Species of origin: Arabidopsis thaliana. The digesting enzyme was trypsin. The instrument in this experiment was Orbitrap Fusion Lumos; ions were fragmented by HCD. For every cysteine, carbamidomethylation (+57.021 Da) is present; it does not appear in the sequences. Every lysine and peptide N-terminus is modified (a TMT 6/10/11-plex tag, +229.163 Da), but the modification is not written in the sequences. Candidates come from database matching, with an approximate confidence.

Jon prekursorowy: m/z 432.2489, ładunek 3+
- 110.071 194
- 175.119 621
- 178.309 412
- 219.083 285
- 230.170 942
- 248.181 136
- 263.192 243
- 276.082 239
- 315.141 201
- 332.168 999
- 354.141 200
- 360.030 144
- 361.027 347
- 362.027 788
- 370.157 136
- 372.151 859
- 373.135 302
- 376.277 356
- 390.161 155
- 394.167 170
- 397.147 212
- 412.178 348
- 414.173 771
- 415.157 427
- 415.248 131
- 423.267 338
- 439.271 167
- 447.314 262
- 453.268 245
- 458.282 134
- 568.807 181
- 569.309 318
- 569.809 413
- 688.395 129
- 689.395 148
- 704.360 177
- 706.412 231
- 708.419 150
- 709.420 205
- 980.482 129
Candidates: {"KCSATNR": "90%"}
PTMs: only the fixed ones
Formula: C47[13C]8H97N15[15N]2O16S
Explained intensity: 14%
Bonds covered: 2 of 6
Stretches of unproven order: K1-A4, T5-N6
Peaks accounted for:
175.12,y1
453.27,b4(2+)
230.17,intact tag